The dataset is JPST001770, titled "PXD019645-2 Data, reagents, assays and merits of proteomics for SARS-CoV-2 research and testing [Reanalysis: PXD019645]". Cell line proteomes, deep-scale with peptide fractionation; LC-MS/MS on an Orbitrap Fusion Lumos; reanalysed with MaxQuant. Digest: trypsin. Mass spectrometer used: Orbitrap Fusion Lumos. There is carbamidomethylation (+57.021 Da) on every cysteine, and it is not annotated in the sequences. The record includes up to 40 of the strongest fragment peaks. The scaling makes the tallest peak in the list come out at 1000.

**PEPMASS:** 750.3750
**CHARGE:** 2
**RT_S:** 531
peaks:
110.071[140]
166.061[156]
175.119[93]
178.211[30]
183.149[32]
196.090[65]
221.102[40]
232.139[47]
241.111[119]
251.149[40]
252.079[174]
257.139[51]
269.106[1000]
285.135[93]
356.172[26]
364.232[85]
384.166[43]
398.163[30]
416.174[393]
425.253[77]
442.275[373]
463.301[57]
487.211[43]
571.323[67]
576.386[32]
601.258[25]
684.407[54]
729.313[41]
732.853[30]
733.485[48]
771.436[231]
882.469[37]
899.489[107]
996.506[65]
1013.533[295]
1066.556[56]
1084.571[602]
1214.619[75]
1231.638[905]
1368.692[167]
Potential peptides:
1) MHFANQSIEPLGR | near certain
Modified residues: none; Precursor error: +0.2 ppm; Share of listed intensity explained: 86%; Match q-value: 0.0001; Residues the ladder does not order: P10-L11
Assigned peaks: [(175.119, "y1+"), (232.139, "y2+"), (442.275, "y4+"), (571.323, "y5+"), (684.407, "y6+"), (771.436, "y7+"), (899.489, "y8+"), (1013.533, "y9+"), (1084.571, "y10+"), (1231.638, "y11+"), (1368.692, "y12+"), (269.106, "b2+"), (416.174, "b3+"), (487.211, "b4+"), (601.258, "b5+"), (729.313, "b6+"), (425.253, "y4-NH3+"), (882.469, "y8-NH3+"), (996.506, "y9-NH3+"), (1066.556, "y10-H2O+"), (1214.619, "y11-NH3+"), (398.163, "b3-H2O+"), (241.111, "a2+"), (257.139, "internal HF-CO"), (285.135, "internal HF"), (356.172, "internal HFA"), (110.071, "imm. H")]